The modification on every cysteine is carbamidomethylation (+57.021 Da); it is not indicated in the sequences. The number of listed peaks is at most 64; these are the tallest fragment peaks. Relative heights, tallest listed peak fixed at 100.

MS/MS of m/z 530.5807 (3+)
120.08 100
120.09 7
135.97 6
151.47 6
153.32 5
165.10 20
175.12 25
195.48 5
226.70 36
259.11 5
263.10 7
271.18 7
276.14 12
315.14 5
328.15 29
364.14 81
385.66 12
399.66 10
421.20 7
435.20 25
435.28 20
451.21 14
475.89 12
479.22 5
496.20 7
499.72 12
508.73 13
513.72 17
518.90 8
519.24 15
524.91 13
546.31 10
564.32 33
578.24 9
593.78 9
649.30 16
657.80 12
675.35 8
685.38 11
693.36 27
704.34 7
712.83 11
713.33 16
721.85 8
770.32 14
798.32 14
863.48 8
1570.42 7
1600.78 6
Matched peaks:
y_1: 175.12
y_3: 435.28
y_4: 564.32
y_5: 693.36
y_7: 863.48
y_8 2+: 508.73
y_10 2+: 593.78
y_11 2+: 657.80
y_12 2+: 721.85
b_2: 276.14
b_7: 798.32
y_2-NH3: 271.18
y_4-H2O: 546.31
y_5-H2O: 675.35
y_8-H2O 2+: 499.72
y_11-NH3 2+: 649.30
y_12-H2O 2+: 712.83
y_12-NH3 2+: 713.33
b_2-NH3: 259.11
a_7: 770.32
prec-NH3 3+: 524.91
immonium F: 120.08
Sequence: FQQAVDAVEEFLR, carrying a calcium ion in place of two protons (+37.947 Da) at an undetermined site 90%
Precursor neutral mass: 1588.720 Da

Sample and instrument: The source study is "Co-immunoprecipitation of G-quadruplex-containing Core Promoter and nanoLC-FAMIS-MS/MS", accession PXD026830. Sample organism: Homo sapiens. Conditions of this sample: strain: HEK293T; material: nuclear extract; extract: pull-down with biotinylated G4-containing core promoter DNA; treatment: vehicle (DMSO). Proteolysis was carried out with trypsin. Recorded with HCD fragmentation (instrument: Orbitrap Exploris 480).